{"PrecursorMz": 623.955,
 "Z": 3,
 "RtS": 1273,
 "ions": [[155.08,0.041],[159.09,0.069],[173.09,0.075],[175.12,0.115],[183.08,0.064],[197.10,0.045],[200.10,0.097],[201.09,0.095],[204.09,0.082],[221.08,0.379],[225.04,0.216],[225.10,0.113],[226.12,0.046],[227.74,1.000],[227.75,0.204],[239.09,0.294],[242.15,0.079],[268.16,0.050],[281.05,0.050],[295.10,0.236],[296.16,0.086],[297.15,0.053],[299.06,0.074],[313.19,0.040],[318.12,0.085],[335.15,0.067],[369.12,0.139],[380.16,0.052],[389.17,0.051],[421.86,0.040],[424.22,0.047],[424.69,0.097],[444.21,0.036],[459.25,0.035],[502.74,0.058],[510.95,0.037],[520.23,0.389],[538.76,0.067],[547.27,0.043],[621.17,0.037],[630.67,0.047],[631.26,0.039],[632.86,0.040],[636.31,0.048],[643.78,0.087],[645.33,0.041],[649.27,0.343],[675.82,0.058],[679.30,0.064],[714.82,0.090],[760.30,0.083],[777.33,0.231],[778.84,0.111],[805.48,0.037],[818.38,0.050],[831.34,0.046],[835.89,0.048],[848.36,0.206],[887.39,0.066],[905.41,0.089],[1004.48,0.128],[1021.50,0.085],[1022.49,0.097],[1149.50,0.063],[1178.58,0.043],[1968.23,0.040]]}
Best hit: EAIQAAHDSVAQEGQC[Carbamidomethyl]R - high, 99%
Modified residues: carbamidomethylation on C16; Molecular formula: C74H120N26O29S; Matched intensity: 47%; Measured neutral mass: 1868.843 Da
Matched peaks: 175.12 = y1; 335.15 = y2; 520.23 = y4; 649.27 = y5; 777.33 = y6; 389.17 = y6++; 848.36 = y7; 424.69 = y7++; 1149.50 = y10; 643.78 = y11++; 679.30 = y12++; 714.82 = y13++; 778.84 = y14++; 201.09 = b2; 1022.49 = b10; 547.27 = b11++; 675.82 = b13++; 318.12 = y2-NH3; 631.26 = y5-H2O; 760.30 = y6-NH3; 380.16 = y6-H2O++; 831.34 = y7-NH3; 183.08 = b2-H2O; 296.16 = b3-H2O; 424.22 = b4-H2O; 818.38 = b8-H2O; 905.41 = b9-H2O; 1004.48 = b10-H2O; 502.74 = b10-H2O++; 538.76 = b11-NH3++; 173.09 = a2; 200.10 = int(QA); 242.15 = int(IQ); 313.19 = int(AIQ)

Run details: Digestion protease: trypsin. Precursor fragmentation: HCD.